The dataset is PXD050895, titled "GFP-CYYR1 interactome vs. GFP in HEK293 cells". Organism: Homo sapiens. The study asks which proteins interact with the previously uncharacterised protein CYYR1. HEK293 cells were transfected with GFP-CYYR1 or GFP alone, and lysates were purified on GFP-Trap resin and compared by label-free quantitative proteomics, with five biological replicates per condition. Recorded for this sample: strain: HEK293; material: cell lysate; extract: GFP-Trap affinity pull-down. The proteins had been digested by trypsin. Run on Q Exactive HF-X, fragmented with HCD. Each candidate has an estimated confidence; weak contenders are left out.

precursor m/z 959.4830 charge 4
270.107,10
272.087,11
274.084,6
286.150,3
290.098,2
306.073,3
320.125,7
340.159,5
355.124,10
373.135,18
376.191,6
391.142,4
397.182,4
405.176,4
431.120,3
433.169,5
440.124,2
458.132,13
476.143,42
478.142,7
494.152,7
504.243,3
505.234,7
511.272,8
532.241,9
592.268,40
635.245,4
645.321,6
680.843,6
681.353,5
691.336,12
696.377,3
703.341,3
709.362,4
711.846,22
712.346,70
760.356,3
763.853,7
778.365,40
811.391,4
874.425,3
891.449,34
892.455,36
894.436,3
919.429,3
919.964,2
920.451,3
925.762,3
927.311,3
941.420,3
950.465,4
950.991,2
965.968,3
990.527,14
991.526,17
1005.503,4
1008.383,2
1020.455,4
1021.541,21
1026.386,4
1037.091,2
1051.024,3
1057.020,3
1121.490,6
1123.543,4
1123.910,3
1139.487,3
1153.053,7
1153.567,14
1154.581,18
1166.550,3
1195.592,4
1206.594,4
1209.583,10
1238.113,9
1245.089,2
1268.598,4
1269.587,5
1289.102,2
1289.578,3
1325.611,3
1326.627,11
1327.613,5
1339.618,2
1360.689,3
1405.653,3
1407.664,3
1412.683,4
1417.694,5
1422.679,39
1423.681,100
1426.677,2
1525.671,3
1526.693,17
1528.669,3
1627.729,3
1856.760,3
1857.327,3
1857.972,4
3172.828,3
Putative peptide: GDFFPPERPQQLPHGLGGIGM[Oxidation]GLGPGGQPIDANHLNK (90%)
Modified residues: oxidation on M21 | Molecular formula: C170H260N50O50S | Monoisotopic mass: 3833.9060 Da | Explained intensity: 13% | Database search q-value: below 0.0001 | Species: Homo sapiens | Residues the ladder does not order: G1-F3, F4-L12, P13-G18, I19-G20, M21-G22, P25-G26, G27-Q28, P29-I30, A32-H34, L35-K37
Fragment matches: 696.377 (y6) | 811.391 (y7) | 1021.541 (y9) | 511.272 (y9²⁺) | 1206.594 (y11) | 1360.689 (y13) | 680.843 (y13²⁺) | 1417.694 (y14) | 709.362 (y14²⁺) | 320.125 (b3) | 1412.683 (b12) | 965.968 (b18²⁺) | 1051.024 (b20²⁺) | 1153.053 (b22²⁺) | 1209.583 (b23²⁺) | 1238.113 (b24²⁺) | 1407.664 (b28²⁺) | 1154.581 (b34³⁺)
Further peaks fit a co-eluting peptide: DSSTCPGDYVLSVSENSR/2 at m/z 958.42, with 290.098 (b3) | 376.191 (y3) | 391.142 (b4) | 494.152 (b5) | 505.234 (y4) | 592.268 (y5) | 691.336 (y6) | 778.365 (y7) | 891.449 (y8) | 1268.598 (y11) | 1422.679 (y13)